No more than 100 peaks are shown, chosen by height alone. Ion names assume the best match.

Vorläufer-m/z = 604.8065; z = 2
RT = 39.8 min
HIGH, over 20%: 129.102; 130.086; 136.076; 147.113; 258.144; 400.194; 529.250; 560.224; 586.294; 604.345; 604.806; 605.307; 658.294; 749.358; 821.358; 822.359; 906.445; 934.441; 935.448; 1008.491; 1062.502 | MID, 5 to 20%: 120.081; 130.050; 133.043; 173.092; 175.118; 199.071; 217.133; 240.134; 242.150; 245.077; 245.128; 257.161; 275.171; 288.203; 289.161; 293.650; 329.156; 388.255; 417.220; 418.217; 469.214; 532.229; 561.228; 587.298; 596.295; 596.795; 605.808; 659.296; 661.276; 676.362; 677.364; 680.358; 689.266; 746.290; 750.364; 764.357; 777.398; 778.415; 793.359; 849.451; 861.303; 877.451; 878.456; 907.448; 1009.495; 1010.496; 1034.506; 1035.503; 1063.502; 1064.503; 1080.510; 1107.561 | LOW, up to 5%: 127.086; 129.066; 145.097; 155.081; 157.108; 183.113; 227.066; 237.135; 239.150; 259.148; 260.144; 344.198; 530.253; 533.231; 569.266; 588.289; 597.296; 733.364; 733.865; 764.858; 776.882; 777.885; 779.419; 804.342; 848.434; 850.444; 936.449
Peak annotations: 147.113 is y1+; 275.171 is y2+; 388.255 is y3+; 680.358 is y5+; 529.250 is b4+; 658.294 is b5+; 821.358 is b6+; 934.441 is b7+; 1062.502 is b8+; 129.102 is y1-H2O+; 130.086 is y1-NH3+; 257.161 is y2-H2O+; 258.144 is y2-NH3+; 793.359 is a6+; 906.445 is a7+; 1034.506 is a8+; 596.295 is precursor-NH3++; 604.806 is precursor++; 136.076 is imm(Y); 259.148 is y2-NH3+ 13C; 530.253 is b4+ 13C; 596.795 is precursor-NH3++ 13C; 597.296 is precursor-NH3++ 13C2; 605.307 is precursor++ 13C; 605.808 is precursor++ 13C2; 659.296 is b5+ 13C; 822.359 is b6+ 13C; 907.448 is a7+ 13C; 935.448 is b7+ 13C; 936.449 is b7+ 13C2; 1035.503 is a8+ 13C; 1063.502 is b8+ 13C; 1064.503 is b8+ 13C2
Suggested sequence: RAWDEYLQK - firm, 99%
Calculated mass: 1207.5986 Da; Bond coverage: 5 of 8; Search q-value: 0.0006; Source protein: MACPF domain-containing protein (A0A8C4EN75); Organism: Dicentrarchus labrax; Stretches of unproven order: R1-D4

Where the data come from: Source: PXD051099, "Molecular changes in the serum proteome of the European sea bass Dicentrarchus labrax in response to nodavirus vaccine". Sample: Dicentrarchus labrax. The sample: material: blood serum. Digested with trypsin. Instrument used: Orbitrap Exploris 480.